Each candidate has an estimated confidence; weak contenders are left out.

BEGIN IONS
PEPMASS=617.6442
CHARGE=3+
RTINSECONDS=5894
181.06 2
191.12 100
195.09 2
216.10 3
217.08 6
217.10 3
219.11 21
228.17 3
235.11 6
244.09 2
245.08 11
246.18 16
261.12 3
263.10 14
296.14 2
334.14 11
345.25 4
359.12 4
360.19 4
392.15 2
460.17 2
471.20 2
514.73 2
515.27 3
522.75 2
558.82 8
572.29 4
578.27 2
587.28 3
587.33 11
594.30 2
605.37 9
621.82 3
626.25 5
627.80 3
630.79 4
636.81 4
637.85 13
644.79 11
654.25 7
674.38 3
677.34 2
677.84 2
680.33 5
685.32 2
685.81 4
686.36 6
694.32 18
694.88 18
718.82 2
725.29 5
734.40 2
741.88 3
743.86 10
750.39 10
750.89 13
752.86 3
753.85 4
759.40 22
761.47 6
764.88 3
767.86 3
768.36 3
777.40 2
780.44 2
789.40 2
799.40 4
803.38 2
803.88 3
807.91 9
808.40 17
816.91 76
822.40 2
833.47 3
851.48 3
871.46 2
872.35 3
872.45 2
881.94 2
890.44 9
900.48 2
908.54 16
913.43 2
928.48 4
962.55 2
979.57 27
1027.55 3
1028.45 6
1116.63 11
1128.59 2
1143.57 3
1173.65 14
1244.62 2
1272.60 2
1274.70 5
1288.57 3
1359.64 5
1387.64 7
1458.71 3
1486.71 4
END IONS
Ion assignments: a2 (191.12), GH internal (195.09), NT internal (216.10), DE-28 internal (217.08), b2 (219.11), y2-18 (228.17), FD-28 internal (235.11), EN internal (244.09), DE internal (245.08), y2 (246.18), PY internal (261.12), FD internal (263.10), TGH internal (296.14), b3 (334.14), y3 (345.25), DEN internal (359.12), PYV internal (360.19), FDE internal (392.15), DENT internal (460.17), y9^2 (558.82), y10^2 (587.33), y5 (605.37), y11^2 (637.85), y12-17^2 (686.36), y12^2 (694.88), y13-18^2 (750.39), y13-17^2 (750.89), y13^2 (759.40), y6 (761.47), b14^2 (803.38), b14^2 isotope (803.88), y14-18^2 (807.91), y14-17^2 (808.40), y14^2 (816.91), b8 (872.35), y15-17^2 (881.94), y15^2 (890.44), y7 (908.54), y8-17 (962.55), y8 (979.57), y9 (1116.63), y10 (1173.65), y11 (1274.70)
Best hit: AFDENTGHAFRPYVVK
Certainty: 99%
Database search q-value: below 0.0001
Source protein: Sulfur oxidation protein SoxB (soxB, Q8KDM5)
Position in protein: 246-261
Organism: Chlorobaculum tepidum
Observed mass: 1849.911 Da
Order not fixed by the main ion series: P12-Y13, V15-K16

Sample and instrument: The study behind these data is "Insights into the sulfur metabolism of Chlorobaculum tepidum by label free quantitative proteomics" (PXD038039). The sample was taken from Chlorobaculum tepidum TLS. Sample conditions: material: whole cell lysate; time: 20 hours post incubation. The digest was prepared with trypsin. Note that fragmentation was by HCD.